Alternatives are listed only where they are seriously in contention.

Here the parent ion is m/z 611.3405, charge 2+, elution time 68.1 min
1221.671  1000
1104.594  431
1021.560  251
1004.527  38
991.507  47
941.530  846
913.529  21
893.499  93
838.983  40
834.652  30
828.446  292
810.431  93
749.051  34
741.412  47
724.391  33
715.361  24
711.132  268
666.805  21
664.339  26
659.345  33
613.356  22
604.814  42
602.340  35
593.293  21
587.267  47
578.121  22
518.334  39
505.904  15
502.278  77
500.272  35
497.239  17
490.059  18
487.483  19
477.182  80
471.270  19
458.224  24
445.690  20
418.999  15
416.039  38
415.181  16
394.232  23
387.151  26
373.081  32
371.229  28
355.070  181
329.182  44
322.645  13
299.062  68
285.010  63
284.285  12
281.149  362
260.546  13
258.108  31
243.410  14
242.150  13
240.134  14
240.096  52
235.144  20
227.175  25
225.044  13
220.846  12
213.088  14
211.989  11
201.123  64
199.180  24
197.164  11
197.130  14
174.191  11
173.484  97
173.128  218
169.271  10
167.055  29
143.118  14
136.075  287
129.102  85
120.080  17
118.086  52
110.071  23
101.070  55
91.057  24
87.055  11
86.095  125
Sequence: SLQEEKLIYV (prob. 99%)
Mods: none | Elemental formula: C56H92N12O18 | Calculated mass: 1220.6653 Da | Intensity explained: 73% | Species: Homo sapiens | Precursor neutral mass: 1220.666 Da
Identified fragments:
mz,ion
118.086,y1
281.149,y2
394.232,y3
893.499,y7
1021.560,y8
201.123,b2
329.182,b3
458.224,b4
587.267,b5
715.361,b6
828.446,b7
941.530,b8
471.270,b8++
1104.594,b9
1004.527,y8-NH3
502.278,y8-H2O++
810.431,b7-H2O
173.128,a2
913.529,a8
602.340,precursor-H2O++
1221.671,precursor
199.180,int(LI-CO)
227.175,int(LI)
240.096,int(QE-H2O)
242.150,int(LQ)
258.108,int(QE)
371.229,int(EKL)
387.151,int(QEE)
500.272,int(EEKL)
518.334,int(KLIY)
86.095,imm L/I
101.070,imm Q
136.075,imm Y

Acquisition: The sample under study is from Homo sapiens. Experimental condition: run type: fraction series; strain: SK-N-MC expressing HLA-A*02:01; material: cells; health: Ewing sarcoma; treatment: untreated; extract: HLA class I peptides (bb7.2 immunoprecipitation); fraction: 4. No digest: the peptides were measured without adding a protease. Which instrument? Orbitrap Fusion.